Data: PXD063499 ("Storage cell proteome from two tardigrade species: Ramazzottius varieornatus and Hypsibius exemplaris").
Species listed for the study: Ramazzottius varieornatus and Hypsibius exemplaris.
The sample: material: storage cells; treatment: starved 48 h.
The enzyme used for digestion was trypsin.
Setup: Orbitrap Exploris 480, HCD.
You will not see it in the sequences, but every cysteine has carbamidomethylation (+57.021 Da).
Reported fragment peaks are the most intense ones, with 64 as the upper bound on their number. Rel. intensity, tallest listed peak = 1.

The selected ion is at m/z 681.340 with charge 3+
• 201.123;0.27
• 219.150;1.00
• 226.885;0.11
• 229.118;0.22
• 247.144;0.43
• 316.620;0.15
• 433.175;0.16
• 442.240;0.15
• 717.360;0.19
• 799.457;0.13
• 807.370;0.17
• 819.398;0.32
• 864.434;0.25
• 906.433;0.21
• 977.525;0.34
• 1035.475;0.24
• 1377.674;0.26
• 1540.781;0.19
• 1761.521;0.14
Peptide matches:
- FVASPYGDEVLFFQHASK, 0.90
Theoretical neutral mass: 2040.9945 Da; Intensity explained: 69%; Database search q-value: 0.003; Protein: Uncharacterized protein (RvY_06960, A0A1D1V3P4); Protein's organism: Ramazzottius varieornatus; Measured neutral mass: 2040.998 Da
Annotation: [(201.123, "EV-CO internal"), (219.150, "a2"), (229.118, "EV internal"), (247.144, "b2"), (442.240, "y4"), (717.360, "y6"), (819.398, "y14++"), (864.434, "y7"), (977.525, "y8"), (1377.674, "y12")]